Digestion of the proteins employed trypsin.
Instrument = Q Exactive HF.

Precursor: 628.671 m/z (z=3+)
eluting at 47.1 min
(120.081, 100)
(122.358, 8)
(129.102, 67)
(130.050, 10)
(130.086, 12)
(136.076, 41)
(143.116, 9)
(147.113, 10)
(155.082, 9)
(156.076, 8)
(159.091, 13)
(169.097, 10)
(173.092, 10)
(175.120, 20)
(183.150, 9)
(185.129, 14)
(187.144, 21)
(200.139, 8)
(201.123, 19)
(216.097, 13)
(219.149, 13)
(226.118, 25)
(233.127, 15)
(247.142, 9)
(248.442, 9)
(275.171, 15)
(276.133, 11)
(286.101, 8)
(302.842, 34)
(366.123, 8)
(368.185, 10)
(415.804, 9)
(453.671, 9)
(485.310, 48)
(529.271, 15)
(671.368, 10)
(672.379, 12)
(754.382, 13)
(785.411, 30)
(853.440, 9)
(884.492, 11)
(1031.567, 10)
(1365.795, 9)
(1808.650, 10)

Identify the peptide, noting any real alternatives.
NTNKAPQVFVNGEPLGAK (99%)

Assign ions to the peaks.
m/z 120.081: Imm-F
m/z 129.102: y1-H2O
m/z 130.086: y1-NH3
m/z 147.113: y1
m/z 169.097: int AP
m/z 200.139: y2-H2O
m/z 201.123: y2-NH3
m/z 216.097: b2
m/z 219.149: int VF-CO
m/z 226.118: int PQ
m/z 247.142: int VF
m/z 275.171: y3
m/z 485.310: y5
m/z 529.271: b5
m/z 671.368: y7
m/z 754.382: b7
m/z 785.411: y8
m/z 853.440: b8
m/z 884.492: y9
m/z 1031.567: y10

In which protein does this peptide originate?
Sphingosine N-acyltransferase LAG1 (Aud_004363, A0A8H3S3K3, Aspergillus udagawae), residues 420 to 437; it is shared, with other genes numbering 1.

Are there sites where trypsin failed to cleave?
1, after K4.

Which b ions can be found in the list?
b2, b5, b7 and b8.